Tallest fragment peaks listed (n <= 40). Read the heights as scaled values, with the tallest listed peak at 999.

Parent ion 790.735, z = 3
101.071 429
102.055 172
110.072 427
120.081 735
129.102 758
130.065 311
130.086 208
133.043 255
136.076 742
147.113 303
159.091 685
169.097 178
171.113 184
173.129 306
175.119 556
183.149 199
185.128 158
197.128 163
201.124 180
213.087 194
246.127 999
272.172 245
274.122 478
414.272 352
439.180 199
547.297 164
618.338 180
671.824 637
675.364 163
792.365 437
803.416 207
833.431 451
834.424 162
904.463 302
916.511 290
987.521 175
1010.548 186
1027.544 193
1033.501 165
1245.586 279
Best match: KQIWTLEQPPDEAGSAAVC[Carbamidomethyl]LR at M+1
Match probability: 0.90
Modified residues: carbamidomethylation on C19 | Formula: C103H165N29O33S | Calculated monoisotopic mass: 2368.1845 Da | Backbone bonds with an ion: 8 of 20 | Protein match: Fascin (FSCN1, Q16658) | Residues: 43-63 | Organism: Homo sapiens | Observed mass: 2369.183 Da (M+1 peak) | Order taken from the database: K1-Q8, P10-D11, G14-A16, V18-L20
Peak annotations:
120.08  b2-H2O^2
159.09  Imm-W
671.82  y13^2
175.12  y1
833.43  y8
101.07  Imm-Q
904.46  y9
1245.59  y12
133.04  Imm-C(cam)
439.18  int(PPDE)
1027.54  b8
618.34  y5
102.06  Imm-E
1033.50  y10
547.30  y4

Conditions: Sample source (organism): Homo sapiens. Culture supernatants and isolated exosomes from mock- or RSV-infected epithelial cells; quantitative shotgun proteomics on a Q Exactive. Sample details: material: exosomes. Digested with trypsin. Fragmentation by HCD.